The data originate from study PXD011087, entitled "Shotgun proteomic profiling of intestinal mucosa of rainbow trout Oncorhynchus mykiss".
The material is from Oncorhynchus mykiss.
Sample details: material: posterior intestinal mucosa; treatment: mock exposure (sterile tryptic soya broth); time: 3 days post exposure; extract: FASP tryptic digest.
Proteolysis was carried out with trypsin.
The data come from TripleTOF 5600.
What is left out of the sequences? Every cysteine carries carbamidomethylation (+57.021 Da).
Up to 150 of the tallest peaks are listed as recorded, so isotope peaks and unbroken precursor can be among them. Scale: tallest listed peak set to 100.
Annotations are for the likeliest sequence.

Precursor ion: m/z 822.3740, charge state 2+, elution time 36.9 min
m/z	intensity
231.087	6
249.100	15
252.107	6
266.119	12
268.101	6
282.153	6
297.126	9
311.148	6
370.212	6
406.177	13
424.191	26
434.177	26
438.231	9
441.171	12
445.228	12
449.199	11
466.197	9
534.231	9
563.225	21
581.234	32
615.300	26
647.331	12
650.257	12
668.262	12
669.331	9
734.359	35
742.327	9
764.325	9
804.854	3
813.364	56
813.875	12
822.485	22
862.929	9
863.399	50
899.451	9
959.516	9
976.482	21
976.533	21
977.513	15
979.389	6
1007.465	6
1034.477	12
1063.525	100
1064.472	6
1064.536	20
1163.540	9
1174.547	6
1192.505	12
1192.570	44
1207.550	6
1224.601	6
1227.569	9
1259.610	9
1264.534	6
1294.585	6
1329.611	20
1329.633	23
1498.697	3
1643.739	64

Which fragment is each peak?
y(5) 647.331, y(6) 734.359, y(7) 863.399, y(8) 976.482, y(9) 1063.525, y(10) 1192.570, y(11) 1329.611, b(5) 581.234, b(6) 668.262, y(10)-H2O 1174.547, b(4)-H2O 434.177, b(5)-H2O 563.225, b(6)-H2O 650.257, b(7)-NH3 764.325, b(11)-H2O 1163.540, precursor-H2O 2+ 813.364, precursor 1643.739, y(9) 13C 1064.536

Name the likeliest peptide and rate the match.
1) EGQHESLESIACQR, very strong

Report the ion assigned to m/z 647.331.
For m/z 647.331, the assignment is y(5): the last 5 residues (IACQR), charge 1+.

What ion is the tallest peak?
The peak at m/z 1063.525 is y(9): the last 9 residues (SLESIACQR), charge 1+.

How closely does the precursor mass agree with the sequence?
m/z calculated: 822.3757. Resulting error: -2.1 ppm.

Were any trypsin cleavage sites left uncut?
It has none.